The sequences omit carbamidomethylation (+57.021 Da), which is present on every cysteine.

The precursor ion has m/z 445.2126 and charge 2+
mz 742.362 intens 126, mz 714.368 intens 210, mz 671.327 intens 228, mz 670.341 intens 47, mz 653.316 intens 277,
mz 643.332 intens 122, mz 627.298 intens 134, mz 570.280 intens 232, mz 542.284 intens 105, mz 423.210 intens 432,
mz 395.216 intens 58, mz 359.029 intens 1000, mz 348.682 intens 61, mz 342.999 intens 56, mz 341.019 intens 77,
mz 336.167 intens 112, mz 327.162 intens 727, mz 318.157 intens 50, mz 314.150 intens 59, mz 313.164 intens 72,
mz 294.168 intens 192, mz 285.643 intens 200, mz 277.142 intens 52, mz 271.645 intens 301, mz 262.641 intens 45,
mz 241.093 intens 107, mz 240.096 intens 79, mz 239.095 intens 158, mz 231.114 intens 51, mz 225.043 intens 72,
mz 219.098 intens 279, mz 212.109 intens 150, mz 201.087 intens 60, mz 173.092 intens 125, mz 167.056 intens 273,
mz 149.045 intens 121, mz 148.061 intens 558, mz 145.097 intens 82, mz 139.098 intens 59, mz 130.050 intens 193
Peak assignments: 130.050 (y1-H2O) | 145.097 (int TA-CO) | 148.061 (y1) | 173.092 (int TA) | 201.087 (y2-H2O) | 219.098 (y2) | 277.142 (b2-NH3) | 285.643 (b4++) | 294.168 (b2) | 327.162 (b5-H2O++) | 336.167 (b5++) | 395.216 (a3) | 423.210 (b3) | 542.284 (a4) | 570.280 (b4) | 643.332 (a5) | 653.316 (b5-H2O) | 671.327 (b5) | 714.368 (a6) | 742.362 (b6)
Best candidate: RHEFTAE - firm
PTMs: none
Calculated mass: 888.4090 Da
Precursor error: +1.9 ppm
Backbone bonds with an ion: 5 of 6
From protein: Beta-crystallin A4 (CRYBA4, P53673)
Species: Homo sapiens
Peptide ends: one end was not made by the enzyme

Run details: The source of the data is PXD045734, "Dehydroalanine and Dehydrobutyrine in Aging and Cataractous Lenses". Sample: Homo sapiens. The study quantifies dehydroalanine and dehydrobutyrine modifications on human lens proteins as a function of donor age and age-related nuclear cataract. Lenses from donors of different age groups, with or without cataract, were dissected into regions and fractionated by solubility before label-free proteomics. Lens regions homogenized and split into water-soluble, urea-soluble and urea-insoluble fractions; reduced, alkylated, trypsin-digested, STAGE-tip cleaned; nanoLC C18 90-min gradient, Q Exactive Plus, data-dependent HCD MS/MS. Sample conditions: material: lens fiber cells; extract: urea-insoluble fraction; lens region: outer nucleus. Protease used: trypsin. For these spectra the fragmentation method was HCD.